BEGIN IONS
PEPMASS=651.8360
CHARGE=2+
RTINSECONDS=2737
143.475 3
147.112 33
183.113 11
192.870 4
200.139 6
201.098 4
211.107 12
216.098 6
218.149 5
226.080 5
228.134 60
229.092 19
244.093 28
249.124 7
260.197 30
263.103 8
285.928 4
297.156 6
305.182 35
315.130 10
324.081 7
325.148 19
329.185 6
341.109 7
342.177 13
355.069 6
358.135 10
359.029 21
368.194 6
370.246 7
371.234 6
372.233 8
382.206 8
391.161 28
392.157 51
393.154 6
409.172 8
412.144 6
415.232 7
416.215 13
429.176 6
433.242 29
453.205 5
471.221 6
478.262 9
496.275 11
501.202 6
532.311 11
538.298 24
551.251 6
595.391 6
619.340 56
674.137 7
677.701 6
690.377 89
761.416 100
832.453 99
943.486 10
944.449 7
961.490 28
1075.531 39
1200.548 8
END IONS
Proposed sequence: LNNEAAASVQSAK - high
Mods: none; Elemental formula: C53H91N17O21; Explained intensity: 68%; Cleavages seen: 11 of 12; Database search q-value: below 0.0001; Organism: Bdellovibrio bacteriovorus; Stretches of unproven order: L1-N2
Ions assigned: {"147.112": "y1", "218.149": "y2", "305.182": "y3", "433.242": "y4", "532.311": "y5", "619.340": "y6", "690.377": "y7", "761.416": "y8", "832.453": "y9", "961.490": "y10", "1075.531": "y11", "228.134": "b2", "342.177": "b3", "471.221": "b4", "415.232": "y4-18", "416.215": "y4-17", "943.486": "y10-18", "211.107": "b2-17", "325.148": "b3-17", "453.205": "b4-18", "200.139": "a2", "201.098": "internal NN-28", "216.098": "internal QS", "226.080": "internal NE-18", "229.092": "internal NN", "244.093": "internal NE", "315.130": "internal NEA", "358.135": "internal NNE"}

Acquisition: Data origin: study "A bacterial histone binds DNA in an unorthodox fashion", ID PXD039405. The sample: organism: Bdellovibrio bacteriovorus; material: cells; extract: whole cell extract; method: Q Exactive, HCD, 120 min gradient. The protease here was trypsin. Fragmented by HCD.